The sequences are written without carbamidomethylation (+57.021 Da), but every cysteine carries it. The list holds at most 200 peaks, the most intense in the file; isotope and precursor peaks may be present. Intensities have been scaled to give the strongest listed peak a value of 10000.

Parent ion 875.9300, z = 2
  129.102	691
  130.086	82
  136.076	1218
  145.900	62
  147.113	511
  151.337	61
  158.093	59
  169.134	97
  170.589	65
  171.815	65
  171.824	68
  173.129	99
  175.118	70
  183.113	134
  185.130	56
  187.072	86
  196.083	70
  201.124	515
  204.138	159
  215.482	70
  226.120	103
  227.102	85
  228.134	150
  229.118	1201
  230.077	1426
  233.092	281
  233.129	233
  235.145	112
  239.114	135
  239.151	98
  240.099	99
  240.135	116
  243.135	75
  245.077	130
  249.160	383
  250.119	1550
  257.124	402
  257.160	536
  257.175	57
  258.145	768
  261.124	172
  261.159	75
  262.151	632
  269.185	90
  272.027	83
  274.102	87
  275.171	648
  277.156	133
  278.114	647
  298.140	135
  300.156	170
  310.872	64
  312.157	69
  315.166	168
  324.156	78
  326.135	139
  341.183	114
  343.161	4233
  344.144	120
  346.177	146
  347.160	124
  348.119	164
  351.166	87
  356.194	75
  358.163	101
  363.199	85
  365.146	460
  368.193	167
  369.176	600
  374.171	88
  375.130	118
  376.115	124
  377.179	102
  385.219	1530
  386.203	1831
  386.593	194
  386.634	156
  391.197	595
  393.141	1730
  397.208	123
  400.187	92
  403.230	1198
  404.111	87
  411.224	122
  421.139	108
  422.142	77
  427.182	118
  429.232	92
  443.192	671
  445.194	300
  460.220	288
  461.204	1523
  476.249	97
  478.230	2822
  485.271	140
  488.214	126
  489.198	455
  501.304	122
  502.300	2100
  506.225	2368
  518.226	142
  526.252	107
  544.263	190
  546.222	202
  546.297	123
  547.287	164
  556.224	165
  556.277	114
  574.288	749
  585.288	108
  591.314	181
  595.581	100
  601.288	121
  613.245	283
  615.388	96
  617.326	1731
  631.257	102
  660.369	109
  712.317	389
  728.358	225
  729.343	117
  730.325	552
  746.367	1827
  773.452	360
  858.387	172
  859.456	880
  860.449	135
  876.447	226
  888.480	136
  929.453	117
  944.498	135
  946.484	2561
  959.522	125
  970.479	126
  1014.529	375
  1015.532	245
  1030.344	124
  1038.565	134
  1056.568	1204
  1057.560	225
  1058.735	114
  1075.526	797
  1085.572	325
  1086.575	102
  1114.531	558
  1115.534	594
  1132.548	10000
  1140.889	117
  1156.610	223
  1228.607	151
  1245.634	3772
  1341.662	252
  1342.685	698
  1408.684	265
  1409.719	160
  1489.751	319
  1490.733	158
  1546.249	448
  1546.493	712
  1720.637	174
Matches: {"IDNYIGESIEDVQQK": "very high"}
Mods: none | Calculated monoisotopic mass: 1749.8421 Da | Precursor error: +1.9 ppm | Bonds covered: 13 of 14 | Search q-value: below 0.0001 | Precursor neutral mass: 1749.845 Da | Residues whose order the peaks leave open: I1-D2
Explained peaks: y1-H2O = 129.10, y1-NH3 = 130.09, Y immonium = 136.08, y1 = 147.11, internal-GE = 187.07, a2 = 201.12, internal-VQ = 228.13, b2 = 229.12, internal-DN = 230.08, internal-IE = 243.14, internal-ED = 245.08, internal-YI-CO = 249.16, internal-NY-CO = 250.12, internal-QQ = 257.12, y2-H2O = 257.16, y2-NH3 = 258.15, internal-GES = 274.10, y2 = 275.17, internal-YI = 277.16, internal-NY = 278.11, internal-IGE = 300.16, a3 = 315.17, b3-NH3 = 326.14, b3 = 343.16, internal-EDV = 344.14, internal-VQQ = 356.19, internal-IED = 358.16, y3-H2O = 385.22, y3-NH3 = 386.20, internal-NYI = 391.20, internal-DNY = 393.14, y3 = 403.23, internal-SIED = 445.19, a4 = 478.23, y4-NH3 = 485.27, b4-H2O = 488.21, b4-NH3 = 489.20, y4 = 502.30, b4 = 506.23, y5 = 617.33, y6-H2O = 728.36, y6-NH3 = 729.34, y6 = 746.37, y7 = 859.46, y8-NH3 = 929.45, y8 = 946.48, y9 = 1075.53, y10-H2O = 1114.53, y10-H2O+i = 1115.53, y10 = 1132.55, y11-NH3 = 1228.61, y11 = 1245.63, y12 = 1408.68

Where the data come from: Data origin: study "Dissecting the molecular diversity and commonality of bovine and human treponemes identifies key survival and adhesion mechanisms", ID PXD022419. Sample conditions: organism: Treponema phagedenis; material: cell pellet. Digestion of the proteins employed trypsin. Data were collected on Q Exactive.